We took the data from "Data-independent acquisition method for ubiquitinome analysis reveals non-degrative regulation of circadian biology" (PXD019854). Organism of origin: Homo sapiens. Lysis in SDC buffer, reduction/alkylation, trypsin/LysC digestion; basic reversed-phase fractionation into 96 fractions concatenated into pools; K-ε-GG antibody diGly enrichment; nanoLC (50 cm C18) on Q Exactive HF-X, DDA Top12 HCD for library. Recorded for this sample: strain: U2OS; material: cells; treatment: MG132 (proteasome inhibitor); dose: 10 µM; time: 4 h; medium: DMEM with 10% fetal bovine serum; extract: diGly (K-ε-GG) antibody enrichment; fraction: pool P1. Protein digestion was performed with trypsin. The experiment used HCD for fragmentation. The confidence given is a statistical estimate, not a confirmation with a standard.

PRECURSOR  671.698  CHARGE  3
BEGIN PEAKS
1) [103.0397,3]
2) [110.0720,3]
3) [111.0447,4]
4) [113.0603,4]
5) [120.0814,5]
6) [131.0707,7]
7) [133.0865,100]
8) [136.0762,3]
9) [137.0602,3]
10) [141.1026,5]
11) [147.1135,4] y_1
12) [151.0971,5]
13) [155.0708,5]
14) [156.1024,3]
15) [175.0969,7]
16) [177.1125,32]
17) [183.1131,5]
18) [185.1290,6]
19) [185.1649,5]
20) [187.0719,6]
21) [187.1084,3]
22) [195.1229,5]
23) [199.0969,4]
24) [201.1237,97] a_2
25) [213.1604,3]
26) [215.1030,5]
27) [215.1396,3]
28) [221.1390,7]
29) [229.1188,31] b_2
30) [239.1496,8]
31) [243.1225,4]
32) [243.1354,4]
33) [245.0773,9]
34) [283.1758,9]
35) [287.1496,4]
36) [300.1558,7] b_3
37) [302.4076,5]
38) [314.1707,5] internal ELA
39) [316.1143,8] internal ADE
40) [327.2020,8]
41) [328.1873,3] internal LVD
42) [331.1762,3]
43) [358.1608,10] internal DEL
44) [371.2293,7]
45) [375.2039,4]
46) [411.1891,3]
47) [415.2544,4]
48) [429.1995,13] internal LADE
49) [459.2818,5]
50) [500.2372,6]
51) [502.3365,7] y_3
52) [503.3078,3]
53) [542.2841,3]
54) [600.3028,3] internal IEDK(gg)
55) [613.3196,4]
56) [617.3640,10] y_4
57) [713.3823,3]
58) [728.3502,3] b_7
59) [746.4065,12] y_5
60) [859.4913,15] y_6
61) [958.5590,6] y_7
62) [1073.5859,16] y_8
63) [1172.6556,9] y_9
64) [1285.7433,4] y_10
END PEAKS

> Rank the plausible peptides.
DLADELALVDVIEDK(gg)LK (fairly high, 85%); else DLADELALVDVIEDKLK(gg) (very low, 10%)

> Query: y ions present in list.
y1, y3, y4, y5, y6, y7, y8, y9 and y10.

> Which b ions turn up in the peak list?
b2, b3 and b7.

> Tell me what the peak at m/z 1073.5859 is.
m/z 1073.5859 corresponds to y_8, i.e. the last 8 residues (DVIEDKLK), charge 1+.